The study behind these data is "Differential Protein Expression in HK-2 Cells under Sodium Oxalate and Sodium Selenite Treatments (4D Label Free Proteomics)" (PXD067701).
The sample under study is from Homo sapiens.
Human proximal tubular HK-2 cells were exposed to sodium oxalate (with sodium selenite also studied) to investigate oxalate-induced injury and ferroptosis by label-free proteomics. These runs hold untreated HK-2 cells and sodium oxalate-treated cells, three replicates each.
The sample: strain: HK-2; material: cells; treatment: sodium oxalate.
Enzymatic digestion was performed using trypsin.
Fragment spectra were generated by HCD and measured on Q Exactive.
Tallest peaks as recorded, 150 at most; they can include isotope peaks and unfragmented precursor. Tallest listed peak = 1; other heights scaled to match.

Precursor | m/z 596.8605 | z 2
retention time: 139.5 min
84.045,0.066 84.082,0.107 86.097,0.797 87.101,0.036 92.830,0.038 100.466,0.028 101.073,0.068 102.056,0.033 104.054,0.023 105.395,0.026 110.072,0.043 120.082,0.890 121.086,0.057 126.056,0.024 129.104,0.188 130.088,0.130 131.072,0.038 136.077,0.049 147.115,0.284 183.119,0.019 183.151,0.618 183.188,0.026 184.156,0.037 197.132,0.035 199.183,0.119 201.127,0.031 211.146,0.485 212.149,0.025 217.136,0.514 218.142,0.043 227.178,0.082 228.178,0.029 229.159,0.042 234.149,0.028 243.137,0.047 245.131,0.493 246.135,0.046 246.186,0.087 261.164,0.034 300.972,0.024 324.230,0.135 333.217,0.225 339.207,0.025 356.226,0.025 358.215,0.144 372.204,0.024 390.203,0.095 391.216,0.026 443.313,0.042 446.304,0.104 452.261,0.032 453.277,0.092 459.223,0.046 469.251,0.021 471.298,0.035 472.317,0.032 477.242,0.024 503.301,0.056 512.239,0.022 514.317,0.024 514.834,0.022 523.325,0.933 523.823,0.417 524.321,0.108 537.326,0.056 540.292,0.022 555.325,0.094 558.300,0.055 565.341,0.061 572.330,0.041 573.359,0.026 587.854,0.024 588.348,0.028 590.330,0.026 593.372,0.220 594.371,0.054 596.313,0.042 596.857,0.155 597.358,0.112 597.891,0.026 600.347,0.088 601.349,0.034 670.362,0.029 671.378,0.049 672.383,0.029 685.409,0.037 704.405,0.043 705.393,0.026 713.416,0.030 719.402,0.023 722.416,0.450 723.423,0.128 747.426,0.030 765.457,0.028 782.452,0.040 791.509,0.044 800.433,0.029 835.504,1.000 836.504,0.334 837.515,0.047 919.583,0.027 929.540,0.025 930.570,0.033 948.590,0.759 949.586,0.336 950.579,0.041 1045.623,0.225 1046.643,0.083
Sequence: FPLLEFLSVK
How sure: 0.99
Other candidates: none
Elemental formula: C60H93N11O14
Calculated monoisotopic mass: 1191.6903 Da
Intensity explained: 83%
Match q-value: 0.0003
Specificity: one end was not made by the enzyme
Order not fixed by the main ion series: none
Assignments:
147.12	y1
246.19	y2
333.22	y3
446.30	y4
593.37	y5
722.42	y6
835.50	y7
948.59	y8
523.33	y9^2
245.13	b2
358.22	b3
471.30	b4
600.35	b5
747.43	b6
129.10	y1-H2O
130.09	y1-NH3
229.16	y2-NH3
704.41	y6-H2O
705.39	y6-NH3
930.57	y8-H2O
514.32	y9-H2O^2
217.14	a2
587.85	precursor-H2O^2
588.35	precursor-NH3^2
596.86	precursor^2
183.15	internal-PL-CO
199.18	internal-LL-CO
201.13	internal-LS
211.15	internal-PL
227.18	internal-LL
243.14	internal-LE
261.16	internal-FL
324.23	internal-PLL
453.28	internal-PLLE
477.24	internal-EFLS
84.05	imm. E-H2O
84.08	imm. K-NH3
86.10	imm. L/I
102.06	imm. E
120.08	imm. F
87.10	imm. L/I 13C
121.09	imm. F 13C
184.16	internal-PL-CO 13C
212.15	internal-PL 13C
246.14	b2 13C
523.82	y9^2 13C
524.32	y9^2 13C2
594.37	y5 13C
597.36	precursor^2 13C
601.35	b5 13C
723.42	y6 13C
836.50	y7 13C
949.59	y8 13C